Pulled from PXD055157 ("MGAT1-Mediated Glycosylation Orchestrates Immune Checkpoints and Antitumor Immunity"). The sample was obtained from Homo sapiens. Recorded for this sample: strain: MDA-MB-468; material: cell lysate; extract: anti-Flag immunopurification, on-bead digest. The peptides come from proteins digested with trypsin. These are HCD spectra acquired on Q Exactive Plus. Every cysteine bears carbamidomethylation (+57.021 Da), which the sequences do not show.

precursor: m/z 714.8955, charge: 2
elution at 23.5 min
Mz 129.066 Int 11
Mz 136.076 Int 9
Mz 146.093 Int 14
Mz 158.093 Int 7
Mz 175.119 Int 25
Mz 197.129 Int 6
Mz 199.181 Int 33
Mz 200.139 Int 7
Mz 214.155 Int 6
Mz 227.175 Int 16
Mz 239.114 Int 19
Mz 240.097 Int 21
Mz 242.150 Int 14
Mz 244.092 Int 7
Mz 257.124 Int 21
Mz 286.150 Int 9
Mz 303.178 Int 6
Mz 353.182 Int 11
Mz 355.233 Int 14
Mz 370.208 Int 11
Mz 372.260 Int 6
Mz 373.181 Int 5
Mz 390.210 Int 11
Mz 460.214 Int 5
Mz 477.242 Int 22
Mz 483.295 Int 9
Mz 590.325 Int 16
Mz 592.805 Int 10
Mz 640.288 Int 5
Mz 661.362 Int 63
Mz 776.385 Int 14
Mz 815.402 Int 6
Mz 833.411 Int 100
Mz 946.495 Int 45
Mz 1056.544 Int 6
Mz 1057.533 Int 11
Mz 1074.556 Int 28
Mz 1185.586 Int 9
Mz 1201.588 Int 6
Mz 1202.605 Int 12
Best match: LLQQIGDALSSQR
Confidence: confident
Runners-up: n/a
Monoisotopic mass: 1427.7732 Da
Mass error: +2.2 ppm
Share of listed intensity explained: 82%
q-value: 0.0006
Protein's organism: Homo sapiens
Measured neutral mass: 1427.776 Da
Cleavage: one end was not made by the enzyme
Residues whose order the peaks leave open: none
Assigned peaks:
Mz 129.066 Int 11 (n/a)
Mz 136.076 Int 9 (n/a)
Mz 146.093 Int 14 (n/a)
Mz 158.093 Int 7 (y1-NH3)
Mz 175.119 Int 25 (y1)
Mz 197.129 Int 6 (n/a)
Mz 199.181 Int 33 (a2)
Mz 200.139 Int 7 (n/a)
Mz 214.155 Int 6 (LQ-CO internal)
Mz 227.175 Int 16 (b2)
Mz 239.114 Int 19 (n/a)
Mz 240.097 Int 21 (n/a)
Mz 242.150 Int 14 (LQ internal)
Mz 244.092 Int 7 (GDA internal)
Mz 257.124 Int 21 (QQ internal)
Mz 286.150 Int 9 (y2-NH3)
Mz 303.178 Int 6 (y2)
Mz 353.182 Int 11 (n/a)
Mz 355.233 Int 14 (b3)
Mz 370.208 Int 11 (LQQ internal)
Mz 372.260 Int 6 (n/a)
Mz 373.181 Int 5 (y3-NH3)
Mz 390.210 Int 11 (y3)
Mz 460.214 Int 5 (y4-NH3)
Mz 477.242 Int 22 (y4)
Mz 483.295 Int 9 (b4)
Mz 590.325 Int 16 (y5)
Mz 592.805 Int 10 (y11-H2O²⁺)
Mz 640.288 Int 5 (n/a)
Mz 661.362 Int 63 (y6)
Mz 776.385 Int 14 (y7)
Mz 815.402 Int 6 (y8-H2O)
Mz 833.411 Int 100 (y8)
Mz 946.495 Int 45 (y9)
Mz 1056.544 Int 6 (y10-H2O)
Mz 1057.533 Int 11 (y10-NH3)
Mz 1074.556 Int 28 (y10)
Mz 1185.586 Int 9 (y11-NH3)
Mz 1201.588 Int 6 (n/a)
Mz 1202.605 Int 12 (y11)